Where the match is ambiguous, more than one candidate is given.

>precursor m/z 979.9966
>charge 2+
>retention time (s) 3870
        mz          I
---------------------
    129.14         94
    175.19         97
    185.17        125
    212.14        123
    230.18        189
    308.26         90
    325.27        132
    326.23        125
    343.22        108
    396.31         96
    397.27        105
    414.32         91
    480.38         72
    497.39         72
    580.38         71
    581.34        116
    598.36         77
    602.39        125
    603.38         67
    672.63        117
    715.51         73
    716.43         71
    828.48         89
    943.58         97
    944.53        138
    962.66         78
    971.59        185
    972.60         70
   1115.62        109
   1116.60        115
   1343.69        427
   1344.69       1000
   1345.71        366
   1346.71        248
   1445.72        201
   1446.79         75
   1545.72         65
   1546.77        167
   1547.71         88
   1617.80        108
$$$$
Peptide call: QTLATTPMGDVEIGLQER
Certainty: confident, 99%
Molecular formula: C82H139N23O30S
Precursor neutral mass: 1957.979 Da
Order taken from the database: Q1-T2, P7-D10, V11-E12, G14-E17
Peak labels: 175.19 y1, 602.39 y5, 715.51 y6, 943.58 y8, 1343.69 y12, 672.63 y12++, 1545.72 y14, 230.18 b2, 343.22 b3, 414.32 b4, 212.14 b2-H2O, 325.27 b3-H2O, 396.31 b4-H2O, 397.27 b4-NH3, 497.39 b5-H2O, 598.36 b6-H2O, 1115.62 y10 or b11

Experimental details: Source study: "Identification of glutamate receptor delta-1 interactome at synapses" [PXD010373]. Sample source (organism): Mus musculus. Recorded for this sample: strain: Swiss; material: brain synaptic membrane fraction; time: postnatal day 15; extract: immunoprecipitation, on-bead tryptic digest. Enzyme used for proteolysis: trypsin. Mass spectrometer: Orbitrap Fusion Lumos. Fragmentation method: HCD. Fragments were measured at unit resolution, so match them within 0.5 m/z.